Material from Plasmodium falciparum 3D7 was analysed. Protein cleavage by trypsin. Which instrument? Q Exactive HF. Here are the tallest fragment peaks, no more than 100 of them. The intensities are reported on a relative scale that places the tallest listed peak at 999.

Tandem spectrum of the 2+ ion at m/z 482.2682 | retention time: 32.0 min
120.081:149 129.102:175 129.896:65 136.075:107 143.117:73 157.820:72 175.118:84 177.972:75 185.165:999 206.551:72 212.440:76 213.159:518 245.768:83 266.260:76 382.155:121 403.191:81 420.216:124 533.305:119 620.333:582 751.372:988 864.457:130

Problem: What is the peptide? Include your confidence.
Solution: {"VLMSLTGSR": "99%"}

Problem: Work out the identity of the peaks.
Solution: 175.12 y1, 185.17 a2, 213.16 b2, 403.19 y4-NH3, 420.22 y4, 533.31 y5, 620.33 y6, 751.37 y7, 864.46 y8